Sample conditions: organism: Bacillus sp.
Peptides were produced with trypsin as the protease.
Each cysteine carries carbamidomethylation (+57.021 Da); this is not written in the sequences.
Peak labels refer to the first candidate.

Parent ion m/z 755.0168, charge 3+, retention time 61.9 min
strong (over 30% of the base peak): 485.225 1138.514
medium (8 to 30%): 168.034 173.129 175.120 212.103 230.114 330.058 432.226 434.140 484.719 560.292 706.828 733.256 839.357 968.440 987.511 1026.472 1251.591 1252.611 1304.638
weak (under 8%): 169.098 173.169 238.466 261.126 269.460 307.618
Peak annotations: y1 +R = 175.12, y4 +QWA = 560.29, y8 = 1138.51, y9 +I = 1251.59, b3 +AAS = 230.11, b3-H2O = 212.10, b5-H2O = 485.23
Suggested sequence: AASICGTDVHIYNWDQWAR (90%)
PTMs: only the fixed ones; Elemental formula: C100H143N29O30S; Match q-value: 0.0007; Observed mass: 2262.029 Da; Order taken from the database: A1-S3, I4-H10, Y12-D15, Q16-A18